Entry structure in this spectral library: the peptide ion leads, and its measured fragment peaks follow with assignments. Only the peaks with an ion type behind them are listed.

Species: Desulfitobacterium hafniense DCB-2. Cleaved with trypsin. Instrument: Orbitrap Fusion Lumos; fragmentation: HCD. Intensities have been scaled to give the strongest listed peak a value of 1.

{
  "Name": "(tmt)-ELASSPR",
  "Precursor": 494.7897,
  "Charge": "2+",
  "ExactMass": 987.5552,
  "peaks": [[112.088,0.13,"immonium R-17"],[158.094,0.37,"y1-17"],[175.121,0.68,"y1"],[185.130,0.06,"internal LA"],[230.173,0.83,"intact tag"],[255.148,1.00,"y2-17"],[272.175,0.27,"y2"],[331.222,0.27,"a1"],[342.181,0.13,"y3-17"],[359.217,0.60,"b1"],[444.307,0.10,"a2"],[446.240,0.12,"y4"],[472.302,0.46,"b2"],[485.784,0.20,"p-18(2+)"],[515.345,0.07,"a3"],[517.278,0.21,"y5"],[543.340,0.58,"b3"],[602.377,0.13,"a4"],[612.362,0.28,"b4-18"],[630.369,0.99,"b4"],[689.410,0.30,"a5"],[699.395,0.39,"b5-18"],[717.405,0.57,"b5"]]
}
Assignment confidence: 0.98

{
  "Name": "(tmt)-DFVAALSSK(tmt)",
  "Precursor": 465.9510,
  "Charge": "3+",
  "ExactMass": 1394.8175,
  "peaks": [[120.082,0.01,"immonium F"],[147.078,0.02,"internal SS-28"],[157.135,0.05,"internal AL-28"],[173.130,0.02,"internal LS-28"],[175.073,0.01,"internal SS"],[185.130,0.01,"internal AL"],[201.125,0.02,"internal LS"],[230.172,0.17,"intact tag"],[345.201,0.21,"b1"],[376.280,0.28,"y1"],[445.302,0.03,"y2-18"],[463.312,0.43,"y2"],[464.275,0.14,"a2"],[492.270,0.51,"b2"],[532.335,0.05,"y3-18"],[550.345,0.79,"y3"],[563.345,0.14,"a3"],[591.340,0.68,"b3"],[634.382,0.08,"a4"],[645.419,0.03,"y4-18"],[662.377,1.00,"b4"],[663.429,0.10,"y4"],[705.420,0.08,"a5"],[716.457,0.01,"y5-18"],[733.415,0.49,"b5"],[734.468,0.03,"y5"],[846.500,0.01,"b6"]]
}
Assignment confidence: 0.99

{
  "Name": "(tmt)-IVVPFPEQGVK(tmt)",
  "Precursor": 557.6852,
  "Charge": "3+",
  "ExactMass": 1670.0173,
  "peaks": [[101.072,0.03,"immonium Q"],[186.089,0.02,"internal QG"],[199.110,0.16,"internal PE-28"],[217.136,0.04,"internal PF-28"],[227.105,0.18,"internal PE"],[230.172,0.28,"intact tag"],[245.131,0.02,"internal PF"],[315.262,0.11,"a1"],[343.258,0.25,"b1"],[355.165,0.08,"internal PEQ"],[376.280,0.47,"y1"],[412.186,0.02,"internal PEQG"],[414.332,0.05,"a2"],[442.327,0.50,"b2"],[443.768,0.03,"y6(2+)"],[475.349,0.17,"y2"],[513.401,0.07,"a3"],[532.371,0.41,"y3"],[541.396,1.00,"b3"],[638.450,0.06,"b4"],[642.419,0.03,"y4-18"],[643.404,0.14,"y4-17"],[660.430,0.21,"y4"],[757.524,0.14,"a5"],[771.464,0.06,"y5-18"],[785.519,0.36,"b5"],[789.474,0.11,"y5"],[886.527,0.10,"y6"],[1011.615,0.02,"b7"]]
}
Assignment confidence: 0.99